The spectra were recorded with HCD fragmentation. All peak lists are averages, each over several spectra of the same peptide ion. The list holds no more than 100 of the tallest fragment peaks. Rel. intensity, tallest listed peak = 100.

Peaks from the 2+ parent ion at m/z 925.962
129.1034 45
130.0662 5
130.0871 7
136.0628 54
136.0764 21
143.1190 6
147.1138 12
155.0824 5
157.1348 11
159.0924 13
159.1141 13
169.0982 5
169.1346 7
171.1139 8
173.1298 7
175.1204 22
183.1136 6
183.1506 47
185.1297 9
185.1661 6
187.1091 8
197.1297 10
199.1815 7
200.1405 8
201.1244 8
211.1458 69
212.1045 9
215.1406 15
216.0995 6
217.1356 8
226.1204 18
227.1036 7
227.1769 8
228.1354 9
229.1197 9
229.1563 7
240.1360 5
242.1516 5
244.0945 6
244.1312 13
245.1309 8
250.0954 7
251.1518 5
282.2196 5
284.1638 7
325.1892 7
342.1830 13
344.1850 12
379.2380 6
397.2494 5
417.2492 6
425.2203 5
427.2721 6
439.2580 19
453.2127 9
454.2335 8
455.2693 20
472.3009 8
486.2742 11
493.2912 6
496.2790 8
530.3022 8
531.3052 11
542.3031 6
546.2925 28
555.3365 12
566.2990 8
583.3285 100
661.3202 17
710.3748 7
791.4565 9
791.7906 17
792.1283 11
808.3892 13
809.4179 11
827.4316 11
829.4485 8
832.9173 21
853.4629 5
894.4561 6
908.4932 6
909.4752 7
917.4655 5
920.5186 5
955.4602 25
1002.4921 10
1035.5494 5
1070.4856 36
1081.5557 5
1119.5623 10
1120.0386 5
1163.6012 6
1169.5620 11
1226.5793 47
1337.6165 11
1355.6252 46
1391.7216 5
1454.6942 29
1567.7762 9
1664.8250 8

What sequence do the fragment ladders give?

The neutral mass of the precursor (m/z 925.962, 2+) is 1849.909 Da.

From a start of water plus a proton (19.018), the y ions read from the C-terminal end:
y1 175.1204: +156.1026 = R
y3 417.2492: +242.1288 = a gap consistent with E + L/I, or K + N
y4 546.2925: +129.0433 = E
y5 661.3202: +115.0277 = a mass that would fit D
y6 808.3892: +147.0690 = F
y7 955.4602: +147.0710 = F
y8 1070.4856: +115.0254 = D
y9 1169.5620: +99.0764 = V
y10 1226.5793: +57.0173 = G
y11 1355.6252: +129.0459 = E
y12 1454.6942: +99.0690 = V
y13 1567.7762: +113.0820 = L/I
y14 1664.8250: +97.0488 = P
Last y -> MH+ (whole peptide): 186.09 = a gap consistent with W, or S + V

b ladder from the N-terminus, baseline proton = 1.007:
b2 187.1091: +186.1018 = a gap consistent with S + V
b3 284.1638: +97.0547 = P
b4 397.2494: +113.0856 = L/I

So far the sequence reads [186.1018]PLVEGVDFF[115.0277]E[242.1288]R, with masses in place of the unread parts. Each L may be isoleucine.

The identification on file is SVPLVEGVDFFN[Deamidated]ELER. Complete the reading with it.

- SV: calculated 186.100, observed 186.1018
- N[Deamidated]: calculated 115.027, observed 115.0277
- LE: calculated 242.127, observed 242.1288
The whole peptide comes to 1849.910 Da, against 1849.909 measured.

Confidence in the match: very strong
Assigned peaks: a2 = 159.1141, b2-H2O = 169.0982, y1 = 175.1204, b2 = 187.1091, b3 = 284.1638, b4-H2O = 379.2380, b4 = 397.2494, y3 = 417.2492, int. PLVE = 439.2580, int. PLVEG = 496.2790, y4 = 546.2925, y5 = 661.3202, y6 = 808.3892, y14(2+) = 832.9173, y7 = 955.4602, y8 = 1070.4856, y9 = 1169.5620, y10 = 1226.5793, y11-H2O = 1337.6165, y11 = 1355.6252, y12 = 1454.6942, y13 = 1567.7762, y14 = 1664.8250